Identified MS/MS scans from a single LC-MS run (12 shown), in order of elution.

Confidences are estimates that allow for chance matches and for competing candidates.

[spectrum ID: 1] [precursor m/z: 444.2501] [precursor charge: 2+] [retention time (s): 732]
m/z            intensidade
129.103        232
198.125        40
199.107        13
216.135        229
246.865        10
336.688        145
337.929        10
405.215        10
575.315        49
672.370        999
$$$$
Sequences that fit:
1. SKPGLTER 90%
Backbone bonds with an ion: 2 of 7; Order taken from the database: S1-K2, G4-R8
Peak labels: b2-H2O = 198.125, b2-NH3 = 199.107, b2 = 216.135, y6(2+) = 336.688, y5 = 575.315, y6 = 672.370

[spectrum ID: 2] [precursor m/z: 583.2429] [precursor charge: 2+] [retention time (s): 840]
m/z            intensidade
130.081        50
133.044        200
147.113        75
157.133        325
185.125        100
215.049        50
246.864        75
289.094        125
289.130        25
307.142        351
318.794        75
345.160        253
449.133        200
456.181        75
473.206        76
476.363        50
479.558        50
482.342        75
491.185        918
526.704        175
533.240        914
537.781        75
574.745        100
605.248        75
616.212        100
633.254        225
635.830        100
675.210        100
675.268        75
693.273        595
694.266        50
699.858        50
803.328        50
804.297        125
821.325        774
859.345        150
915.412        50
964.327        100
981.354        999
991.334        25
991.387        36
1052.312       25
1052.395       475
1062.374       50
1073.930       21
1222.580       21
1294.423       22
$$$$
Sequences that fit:
1. LAC[+57.0215]QC[+57.0215]PEC[+57.0215]K 99%
Backbone bonds with an ion: 7 of 8; Protein's organism: Actinidia chinensis; Order taken from the database: P6-E7
Peak labels: Imm-C(cam) = 133.044, y1 = 147.113, a2 = 157.133, b2 = 185.125, y2 = 307.142, b3 = 345.160, y7(2+) = 491.185, y8(2+) = 526.704, y4 = 533.240, b5-NH3 = 616.212, b5 = 633.254, y5-H2O = 675.268, y5 = 693.273, y6-H2O = 803.328, y6-NH3 = 804.297, y6 = 821.325, b7 = 859.345, y7-NH3 = 964.327, y7 = 981.354, y8 = 1052.395

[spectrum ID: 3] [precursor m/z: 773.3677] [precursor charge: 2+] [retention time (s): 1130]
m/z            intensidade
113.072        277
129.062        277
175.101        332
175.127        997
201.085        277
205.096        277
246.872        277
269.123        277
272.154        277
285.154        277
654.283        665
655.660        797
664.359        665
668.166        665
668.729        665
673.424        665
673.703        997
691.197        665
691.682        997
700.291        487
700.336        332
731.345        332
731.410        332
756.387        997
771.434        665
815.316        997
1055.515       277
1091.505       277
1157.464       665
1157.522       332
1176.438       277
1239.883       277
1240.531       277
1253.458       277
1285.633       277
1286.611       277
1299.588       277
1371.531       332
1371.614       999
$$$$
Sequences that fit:
1. NQGREDDNIDTIR 90%
Backbone bonds with an ion: 3 of 12; Order taken from the database: N1-D6, N8-D10, T11-R13
Peak labels: b6 = 700.291, b7 = 815.316, b10 = 1157.464

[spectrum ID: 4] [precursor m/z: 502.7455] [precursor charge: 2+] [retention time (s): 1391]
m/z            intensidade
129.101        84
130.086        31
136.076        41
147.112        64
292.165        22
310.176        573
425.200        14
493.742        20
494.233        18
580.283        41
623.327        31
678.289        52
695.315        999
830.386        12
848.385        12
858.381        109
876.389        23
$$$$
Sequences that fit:
1. RFFEDYK 99%
Backbone bonds with an ion: 4 of 6; Order taken from the database: F2-E4
Peak labels: y1-H2O = 129.101, y1-NH3 = 130.086, Imm-Y = 136.076, y1 = 147.112, y2-H2O = 292.165, y2 = 310.176, y3 = 425.200, precursor-H2O(2+) = 493.742, precursor-NH3(2+) = 494.233, b4 = 580.283, b5-NH3 = 678.289, b5 = 695.315, y6-H2O = 830.386, y6 = 848.385, b6 = 858.381

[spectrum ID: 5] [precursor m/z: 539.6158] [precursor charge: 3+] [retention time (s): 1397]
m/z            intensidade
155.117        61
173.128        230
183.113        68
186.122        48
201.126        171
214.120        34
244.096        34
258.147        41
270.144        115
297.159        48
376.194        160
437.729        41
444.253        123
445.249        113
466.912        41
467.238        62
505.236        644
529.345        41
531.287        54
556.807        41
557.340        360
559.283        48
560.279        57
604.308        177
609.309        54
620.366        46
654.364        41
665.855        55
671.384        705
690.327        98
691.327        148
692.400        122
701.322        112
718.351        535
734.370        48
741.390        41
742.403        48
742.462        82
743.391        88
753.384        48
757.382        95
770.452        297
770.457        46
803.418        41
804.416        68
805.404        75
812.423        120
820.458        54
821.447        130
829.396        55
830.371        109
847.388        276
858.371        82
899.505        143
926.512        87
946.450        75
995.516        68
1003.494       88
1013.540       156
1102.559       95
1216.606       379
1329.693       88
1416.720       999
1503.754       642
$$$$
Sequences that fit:
1. RLSSINVENVESNR 99%
Backbone bonds with an ion: 8 of 13; Order taken from the database: R1-S4, S12-R14
Peak labels: int(LS-CO) = 173.128, int(LS-H2O) = 183.113, int(LS) = 201.126, b4-NH3(2+) = 214.120, y3 = 376.194, b4 = 444.253, y4 = 505.236, a5 = 529.345, b10(2+) = 556.807, b5 = 557.340, y5 = 604.308, b6-NH3 = 654.364, b6 = 671.384, y6-NH3 = 701.322, y6 = 718.351, a7 = 742.462, b7 = 770.452, y7-NH3 = 830.371, y7 = 847.388, b8 = 899.505, y8 = 946.450, b9-H2O = 995.516, b9 = 1013.540

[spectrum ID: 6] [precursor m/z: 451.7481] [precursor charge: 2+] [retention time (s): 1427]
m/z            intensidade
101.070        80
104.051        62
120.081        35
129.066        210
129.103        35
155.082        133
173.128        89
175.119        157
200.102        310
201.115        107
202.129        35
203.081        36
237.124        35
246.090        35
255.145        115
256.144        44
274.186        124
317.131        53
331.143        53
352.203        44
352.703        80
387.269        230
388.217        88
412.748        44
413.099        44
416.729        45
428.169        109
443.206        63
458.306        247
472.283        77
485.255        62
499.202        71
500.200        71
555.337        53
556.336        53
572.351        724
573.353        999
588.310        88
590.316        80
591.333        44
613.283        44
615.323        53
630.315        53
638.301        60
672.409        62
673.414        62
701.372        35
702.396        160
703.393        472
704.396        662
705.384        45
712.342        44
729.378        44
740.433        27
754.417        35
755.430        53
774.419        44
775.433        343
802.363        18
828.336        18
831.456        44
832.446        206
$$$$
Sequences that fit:
1. AGAMNALVR 99%
Backbone bonds with an ion: 8 of 8; Order taken from the database: none
Peak labels: a2 = 101.070, Imm-M = 104.051, b2 = 129.066, y1 = 175.119, b3 = 200.102, y2 = 274.186, b4 = 331.143, y6(2+) = 352.203, y3 = 387.269, y4 = 458.306, b6-NH3 = 499.202, y5 = 572.351, y6 = 703.393, y7 = 774.419, y8 = 831.456

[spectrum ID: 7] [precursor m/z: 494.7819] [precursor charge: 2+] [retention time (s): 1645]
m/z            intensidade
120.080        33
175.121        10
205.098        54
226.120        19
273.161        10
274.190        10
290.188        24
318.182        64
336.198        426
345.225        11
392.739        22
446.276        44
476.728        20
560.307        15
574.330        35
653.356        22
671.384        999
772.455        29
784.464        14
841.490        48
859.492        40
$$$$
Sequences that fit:
1. FGIPQTAVR 99%
Backbone bonds with an ion: 8 of 8; Protein's organism: Actinidia chinensis; Order taken from the database: none
Peak labels: Imm-F = 120.080, y1 = 175.121, b2 = 205.098, int(PQ) = 226.120, y2 = 274.190, a3 = 290.188, b3 = 318.182, y6(2+) = 336.198, y3 = 345.225, y7(2+) = 392.739, y4 = 446.276, y5 = 574.330, y6 = 671.384, y7 = 784.464, y8 = 841.490

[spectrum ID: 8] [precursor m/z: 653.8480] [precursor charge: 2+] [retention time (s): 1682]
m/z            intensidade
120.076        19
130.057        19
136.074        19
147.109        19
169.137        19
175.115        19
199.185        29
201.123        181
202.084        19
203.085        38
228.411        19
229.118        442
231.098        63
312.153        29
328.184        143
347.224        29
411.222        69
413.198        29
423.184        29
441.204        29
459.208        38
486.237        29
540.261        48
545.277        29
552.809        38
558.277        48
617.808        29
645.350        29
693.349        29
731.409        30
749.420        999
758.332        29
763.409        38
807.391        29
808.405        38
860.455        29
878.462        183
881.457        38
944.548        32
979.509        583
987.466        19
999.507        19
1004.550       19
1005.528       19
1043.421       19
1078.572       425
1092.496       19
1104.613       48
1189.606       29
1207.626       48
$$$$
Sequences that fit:
1. VEVTEPASFTVK 99%
Backbone bonds with an ion: 6 of 11; Order taken from the database: P6-F9, T10-K12
Peak labels: a2 = 201.123, b2 = 229.118, int(TE) = 231.098, b3 = 328.184, y3 = 347.224, b4-H2O = 411.222, int(EVTE) = 459.208, b5-H2O = 540.261, b5 = 558.277, y7-H2O = 731.409, y7 = 749.420, y8-H2O = 860.455, y8 = 878.462, y9 = 979.509, y10 = 1078.572, y11-H2O = 1189.606, y11 = 1207.626

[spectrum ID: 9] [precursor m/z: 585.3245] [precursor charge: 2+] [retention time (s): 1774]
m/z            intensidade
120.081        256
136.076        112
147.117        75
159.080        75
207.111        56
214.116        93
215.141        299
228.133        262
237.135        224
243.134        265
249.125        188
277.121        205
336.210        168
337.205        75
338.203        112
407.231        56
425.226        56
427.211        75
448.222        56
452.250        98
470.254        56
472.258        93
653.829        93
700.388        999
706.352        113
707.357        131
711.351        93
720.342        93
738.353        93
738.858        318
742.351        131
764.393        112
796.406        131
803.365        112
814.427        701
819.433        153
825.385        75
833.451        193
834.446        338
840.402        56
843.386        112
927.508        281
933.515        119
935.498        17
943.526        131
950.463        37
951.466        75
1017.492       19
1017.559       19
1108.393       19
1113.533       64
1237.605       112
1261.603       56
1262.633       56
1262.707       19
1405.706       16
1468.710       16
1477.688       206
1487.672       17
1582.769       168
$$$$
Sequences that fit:
1. ELINPDVEIK 90%
Backbone bonds with an ion: 3 of 9; Protein's organism: Actinidia chinensis; Order taken from the database: E1-L2, P5-K10
Peak labels: a2 = 215.141, b2 = 243.134, b3-H2O = 338.203, b4-H2O = 452.250, b4 = 470.254, y6 = 700.388, b7-NH3 = 764.393, y7-H2O = 796.406, y7 = 814.427, y8 = 927.508

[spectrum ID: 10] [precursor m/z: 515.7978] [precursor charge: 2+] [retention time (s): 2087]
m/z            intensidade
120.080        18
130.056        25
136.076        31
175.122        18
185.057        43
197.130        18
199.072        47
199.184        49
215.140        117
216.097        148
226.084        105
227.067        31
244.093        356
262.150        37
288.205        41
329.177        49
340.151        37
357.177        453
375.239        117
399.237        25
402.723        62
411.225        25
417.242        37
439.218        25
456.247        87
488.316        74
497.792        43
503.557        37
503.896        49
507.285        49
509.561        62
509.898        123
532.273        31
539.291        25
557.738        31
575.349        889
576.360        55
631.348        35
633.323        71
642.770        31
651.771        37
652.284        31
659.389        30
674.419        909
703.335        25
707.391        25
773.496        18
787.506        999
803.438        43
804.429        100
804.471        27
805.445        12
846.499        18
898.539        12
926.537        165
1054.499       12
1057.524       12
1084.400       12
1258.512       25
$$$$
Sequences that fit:
1. NELVSLLSR 99%
Backbone bonds with an ion: 7 of 8; Order taken from the database: N1-E2
Peak labels: y1 = 175.122, a2 = 216.097, b2-H2O = 226.084, b2-NH3 = 227.067, b2 = 244.093, y2 = 262.150, a3 = 329.177, b3-NH3 = 340.151, b3 = 357.177, y3 = 375.239, b4-NH3 = 439.218, b4 = 456.247, y4 = 488.316, precursor-NH3(2+) = 507.285, y5 = 575.349, y6 = 674.419, y7 = 787.506, y8-H2O = 898.539

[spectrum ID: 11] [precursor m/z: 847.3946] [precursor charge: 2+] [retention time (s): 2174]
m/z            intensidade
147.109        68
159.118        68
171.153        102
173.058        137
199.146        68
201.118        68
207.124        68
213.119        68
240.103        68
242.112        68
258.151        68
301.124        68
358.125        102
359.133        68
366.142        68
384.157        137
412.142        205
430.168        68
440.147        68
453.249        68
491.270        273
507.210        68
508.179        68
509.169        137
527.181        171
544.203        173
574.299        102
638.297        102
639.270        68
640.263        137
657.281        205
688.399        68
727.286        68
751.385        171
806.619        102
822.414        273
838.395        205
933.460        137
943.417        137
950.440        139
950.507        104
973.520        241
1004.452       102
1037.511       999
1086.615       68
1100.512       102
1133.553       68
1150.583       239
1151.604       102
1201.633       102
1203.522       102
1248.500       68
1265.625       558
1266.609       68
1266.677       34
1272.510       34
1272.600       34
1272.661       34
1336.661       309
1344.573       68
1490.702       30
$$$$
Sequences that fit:
1. DGANADISQALM[+15.9949]SAWK 99%
Backbone bonds with an ion: 9 of 15; Order taken from the database: D1-G2, A3-N4, S8-Q9, S13-K16
Peak labels: b2 = 173.058, b5-NH3 = 412.142, y4 = 491.270, b6-NH3 = 527.181, b6 = 544.203, y5-CH4SO = 574.299, y5 = 638.297, b7-H2O = 639.270, b7-NH3 = 640.263, b7 = 657.281, b8-NH3 = 727.286, y6 = 751.385, y7 = 822.414, precursor-H2O(2+) = 838.395, y8-NH3 = 933.460, b10 = 943.417, y9-CH4SO = 973.520, y9 = 1037.511, y10-NH3 = 1133.553, y10 = 1150.583, y11-CH4SO = 1201.633, b12 = 1203.522, y11 = 1265.625, y12-CH4SO = 1272.661, y12 = 1336.661, b14-NH3 = 1344.573

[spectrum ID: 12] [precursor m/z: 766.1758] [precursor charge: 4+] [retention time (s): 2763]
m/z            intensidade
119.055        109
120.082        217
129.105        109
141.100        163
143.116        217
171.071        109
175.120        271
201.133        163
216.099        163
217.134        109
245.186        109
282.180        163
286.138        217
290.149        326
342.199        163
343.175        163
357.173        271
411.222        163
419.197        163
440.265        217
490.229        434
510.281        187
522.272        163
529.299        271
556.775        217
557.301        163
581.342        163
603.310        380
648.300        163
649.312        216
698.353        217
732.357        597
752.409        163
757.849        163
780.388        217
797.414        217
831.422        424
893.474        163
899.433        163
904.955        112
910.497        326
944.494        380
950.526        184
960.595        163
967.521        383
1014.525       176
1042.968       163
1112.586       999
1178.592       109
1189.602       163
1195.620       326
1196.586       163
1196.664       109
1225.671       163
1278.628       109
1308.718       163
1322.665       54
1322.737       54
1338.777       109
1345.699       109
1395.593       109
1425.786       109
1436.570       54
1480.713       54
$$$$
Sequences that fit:
1. LDQVNQVIGIDLLSQSLLPAIVELAEDR 99%
Backbone bonds with an ion: 18 of 27; Order taken from the database: L1-Q3, V4-Q6, I10-D11, L13-Q15, P19-A20, A25-E26
Peak labels: y1 = 175.120, int(SQ) = 216.099, int(LPA) = 282.180, int(GID) = 286.138, y2 = 290.149, b3 = 357.173, y4 = 490.229, y5 = 603.310, b6 = 698.353, y6 = 732.357, b7-NH3 = 780.388, b7 = 797.414, y7 = 831.422, b8-NH3 = 893.474, b8 = 910.497, y8 = 944.494, b9 = 967.521, y10 = 1112.586, b11-NH3 = 1178.592, b11 = 1195.620, y11 = 1225.671, b12 = 1308.718, y12 = 1338.777, y13 = 1425.786

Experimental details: The sample analysed here came from Actinidia chinensis. EVs pelleted by ultracentrifugation (100000 g) from germination medium, lysed in RIPA, S-trap trypsin digestion, RP-HPLC (C18 microflow) on TripleTOF 6600+, data-dependent acquisition (Top 30). The sample: material: extracellular vesicles from pollen; treatment: germinated pollen; medium: germination medium (10% sucrose, boric acid, calcium nitrate). Peptides were generated by digestion with trypsin. Acquisition was done on TripleTOF 6600.